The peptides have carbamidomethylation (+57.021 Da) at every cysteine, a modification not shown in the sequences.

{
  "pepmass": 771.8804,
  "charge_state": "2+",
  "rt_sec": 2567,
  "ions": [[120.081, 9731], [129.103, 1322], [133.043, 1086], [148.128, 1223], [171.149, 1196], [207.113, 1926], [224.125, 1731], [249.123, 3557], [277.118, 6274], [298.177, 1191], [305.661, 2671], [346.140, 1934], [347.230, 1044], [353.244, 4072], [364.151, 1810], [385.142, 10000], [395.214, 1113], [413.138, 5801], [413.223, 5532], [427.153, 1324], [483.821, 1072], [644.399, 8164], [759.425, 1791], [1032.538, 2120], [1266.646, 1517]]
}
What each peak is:
y3 +VTK	347.230
y6 +PSL	644.399
y7 +D	759.425
y9 +CL	1032.538
y11 +SF	1266.646
b2 +FE	277.118
b3 +S	364.151
y1-18	129.103
b3-18	346.140
a2	249.123
int. PSL	298.177
Imm-F	120.081
Imm-C(cam)	133.043
Best hit: FESFCLDPSLVTK, 0.99
Mods: only the fixed ones
Formula: C70H107N15O22S
Explained intensity: 52%
Cleavages seen: 6 of 12
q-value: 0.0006
Protein match: Signal recognition particle subunit SRP68 (Srp68, Q8BMA6)
Residues: 556-568

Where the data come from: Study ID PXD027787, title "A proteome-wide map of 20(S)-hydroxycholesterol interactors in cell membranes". Source organism: Mus musculus. Biotinylated probe pulldowns from NIH3T3 cell lysates; on-bead reduction, alkylation and trypsin digestion; C18 stage-tip desalting; TMT6/TMT10 labelling or label-free; Orbitrap Eclipse with real-time search and Q Exactive HF. Sample conditions: strain: NIH3T3; material: cell lysate; extract: biotinylated 20(S)-hydroxycholesterol probe pulldown. Peptides were generated by digestion with trypsin. The peptide ions were fragmented by HCD.